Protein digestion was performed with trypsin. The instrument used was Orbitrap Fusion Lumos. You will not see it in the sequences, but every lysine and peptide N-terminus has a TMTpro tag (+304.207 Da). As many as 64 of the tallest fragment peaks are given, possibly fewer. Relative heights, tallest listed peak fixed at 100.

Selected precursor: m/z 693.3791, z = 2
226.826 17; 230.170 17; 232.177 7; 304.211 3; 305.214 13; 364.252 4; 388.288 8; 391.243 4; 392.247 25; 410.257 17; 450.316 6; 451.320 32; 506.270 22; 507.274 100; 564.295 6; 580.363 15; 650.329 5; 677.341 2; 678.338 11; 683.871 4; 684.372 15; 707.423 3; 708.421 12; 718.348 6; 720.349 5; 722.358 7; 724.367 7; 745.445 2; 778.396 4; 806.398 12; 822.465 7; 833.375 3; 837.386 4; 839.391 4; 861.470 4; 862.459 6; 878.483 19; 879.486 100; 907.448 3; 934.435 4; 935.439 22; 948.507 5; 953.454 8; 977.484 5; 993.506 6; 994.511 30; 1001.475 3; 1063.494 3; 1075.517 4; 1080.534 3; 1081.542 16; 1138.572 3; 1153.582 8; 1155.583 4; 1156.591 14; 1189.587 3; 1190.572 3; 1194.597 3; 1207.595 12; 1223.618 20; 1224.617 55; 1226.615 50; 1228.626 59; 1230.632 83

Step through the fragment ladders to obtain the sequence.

The precursor at m/z 693.3791 with charge 2+ has a neutral mass of 1384.744 Da.

y series, C-terminal residue first, counted from water plus a proton (19.018):
y1 451.320: +432.302 = K(+304.21)
y2 580.363: +129.043 = E
y3 708.421: +128.058 = Q
y4 822.465: +114.044 = N
y5 879.486: +57.021 = G
y6 994.511: +115.025 = a gap consistent with D
From the last y ion up to MH+: 391.24 = S with the terminal +304.21

b series (read from the N-terminus; start 1.007, a proton):
b1 392.247: +391.240 = S with the terminal +304.21
b2 507.274: +115.027 = a gap consistent with D
b3 564.295: +57.021 = G
b4 678.338: +114.043 = N
b5 806.398: +128.060 = Q
b6 935.439: +129.041 = E
The last b ion falls 432.30 short of MH+ minus water, which corresponds to K(+304.21)

Together the steps give S[gap 115.027]GNQEK, with each open stretch written as its mass.

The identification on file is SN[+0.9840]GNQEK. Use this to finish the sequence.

115.027: N[+0.9840], 115.027 by calculation
Calculated mass 1384.744 Da; observed 1384.744 Da.

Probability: 0.99
Ions assigned: y1+ = 451.320 | y2+ = 580.363 | y3+ = 708.421 | y4+ = 822.465 | y5+ = 879.486 | y6+ = 994.511 | b1+ = 392.247 | b2+ = 507.274 | b3+ = 564.295 | b4+ = 678.338 | b5+ = 806.398 | b6+ = 935.439 | y5-H2O+ = 861.470 | y5-NH3+ = 862.459 | y6-NH3+ = 977.484 | a1+ = 364.252 | a5+ = 778.396 | a6+ = 907.448 | prec-H2O++ = 684.372 | tag ion = 305.214